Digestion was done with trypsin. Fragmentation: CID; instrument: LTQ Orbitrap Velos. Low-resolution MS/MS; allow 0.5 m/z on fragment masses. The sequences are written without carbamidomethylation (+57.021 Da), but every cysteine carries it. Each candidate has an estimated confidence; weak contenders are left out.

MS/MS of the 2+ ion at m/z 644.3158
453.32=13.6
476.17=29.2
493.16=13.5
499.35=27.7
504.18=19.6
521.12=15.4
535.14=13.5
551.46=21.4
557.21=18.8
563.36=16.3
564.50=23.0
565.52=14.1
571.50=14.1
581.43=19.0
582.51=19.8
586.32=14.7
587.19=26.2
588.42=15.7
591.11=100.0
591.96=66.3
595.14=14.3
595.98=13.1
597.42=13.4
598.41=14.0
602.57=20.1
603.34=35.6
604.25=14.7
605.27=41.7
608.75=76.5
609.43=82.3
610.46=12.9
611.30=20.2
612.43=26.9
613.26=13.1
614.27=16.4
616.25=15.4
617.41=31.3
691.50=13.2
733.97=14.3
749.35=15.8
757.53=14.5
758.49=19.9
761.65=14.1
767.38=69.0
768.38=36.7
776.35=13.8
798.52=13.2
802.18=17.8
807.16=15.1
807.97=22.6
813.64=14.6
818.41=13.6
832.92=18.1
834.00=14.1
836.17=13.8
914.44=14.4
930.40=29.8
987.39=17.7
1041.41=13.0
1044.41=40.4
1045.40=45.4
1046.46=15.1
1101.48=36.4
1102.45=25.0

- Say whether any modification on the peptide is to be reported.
  Yes, report a heavy SILAC label on K12.

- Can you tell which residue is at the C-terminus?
  K, that is, lysine.

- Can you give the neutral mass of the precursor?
  The neutral mass is 1286.617 Da, from (m/z − 1.00728) × 2.

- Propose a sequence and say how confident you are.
  WGGGYEGQNLAK(+8)
Estimated probability: 99%

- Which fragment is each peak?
  453.32 -> y4+, 493.16 -> a5+, 521.12 -> b5+, 551.46 -> y11++, 563.36 -> y5-H2O+, 581.43 -> y5+, 767.38 -> y7+, 768.38 -> y7+ isotope, 930.40 -> y8+, 987.39 -> y9+, 1044.41 -> y10+, 1101.48 -> y11+, 1102.45 -> y11+ isotope

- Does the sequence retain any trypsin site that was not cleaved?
  No, none.

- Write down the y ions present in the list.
  y4, y5, y7, y8, y9, y10 and y11.

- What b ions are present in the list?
  b5.